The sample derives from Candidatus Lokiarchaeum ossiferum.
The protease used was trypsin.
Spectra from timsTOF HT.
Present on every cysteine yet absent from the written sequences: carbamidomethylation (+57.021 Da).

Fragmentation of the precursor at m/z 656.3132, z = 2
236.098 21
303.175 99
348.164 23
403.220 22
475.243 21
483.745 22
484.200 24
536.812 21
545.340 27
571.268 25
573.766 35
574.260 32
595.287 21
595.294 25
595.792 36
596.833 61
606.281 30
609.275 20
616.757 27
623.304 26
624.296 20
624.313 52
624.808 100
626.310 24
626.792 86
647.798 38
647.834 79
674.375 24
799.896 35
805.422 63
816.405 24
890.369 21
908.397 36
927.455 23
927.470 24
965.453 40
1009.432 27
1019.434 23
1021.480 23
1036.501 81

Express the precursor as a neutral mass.
That works out to 1310.612 Da: (m/z − 1.00728) × 2.

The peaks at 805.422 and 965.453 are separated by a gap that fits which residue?
With a residue mass of 160.031, cysteine (C) with carbamidomethylation matches the gap of 160.031.

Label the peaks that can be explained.
m/z 545.34: y4
m/z 674.38: y5
m/z 805.42: y6
m/z 403.22: y6++
m/z 965.45: y7
m/z 1036.50: y8
m/z 1009.43: b8
m/z 573.77: y9-H2O++
m/z 574.26: b9-H2O++
m/z 647.80: precursor-NH3++

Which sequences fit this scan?
FQACMEEIRK
Posterior probability: 99%

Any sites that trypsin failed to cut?
1, after R9.

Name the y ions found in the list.
y4, y5, y6, y7 and y8.